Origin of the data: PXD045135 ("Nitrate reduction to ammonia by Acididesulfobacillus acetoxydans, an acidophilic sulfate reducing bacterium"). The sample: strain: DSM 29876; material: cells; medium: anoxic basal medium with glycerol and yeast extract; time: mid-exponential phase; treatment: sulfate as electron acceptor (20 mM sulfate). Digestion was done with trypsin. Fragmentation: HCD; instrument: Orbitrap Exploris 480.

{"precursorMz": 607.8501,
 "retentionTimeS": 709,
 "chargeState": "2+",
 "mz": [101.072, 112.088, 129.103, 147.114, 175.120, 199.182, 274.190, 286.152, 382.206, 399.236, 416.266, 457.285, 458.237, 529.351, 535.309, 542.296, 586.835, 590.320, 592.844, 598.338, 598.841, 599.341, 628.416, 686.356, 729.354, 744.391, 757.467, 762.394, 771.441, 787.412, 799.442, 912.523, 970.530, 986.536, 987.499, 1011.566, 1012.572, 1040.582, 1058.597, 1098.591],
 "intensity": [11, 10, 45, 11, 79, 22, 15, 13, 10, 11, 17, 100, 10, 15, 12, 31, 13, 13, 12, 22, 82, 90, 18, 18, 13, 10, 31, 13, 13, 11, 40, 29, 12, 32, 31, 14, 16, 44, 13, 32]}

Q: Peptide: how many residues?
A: Length: 10 residues.

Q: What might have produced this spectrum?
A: {"VSDREVILQR": "high, 99%"}

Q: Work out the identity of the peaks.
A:
175.120	y1
416.266	y3
529.351	y4
628.416	y5
757.467	y6
457.285	y7^2+
458.237	b4
686.356	b6
799.442	b7
912.523	b8
1040.582	b9
286.152	y2-17
399.236	y3-17
1011.566	y8-17
1098.591	y9-17
771.441	a7
598.841	precursor-18^2+
599.341	precursor-17^2+
101.072	immonium Q
112.088	immonium R-17
1012.572	y8-17 iso1

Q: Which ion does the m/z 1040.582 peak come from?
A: That peak, m/z 1040.582, is b9: the first 9 residues (VSDREVILQ), charge 1+.

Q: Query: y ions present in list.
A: y1, y3, y4, y5, y6 and y7.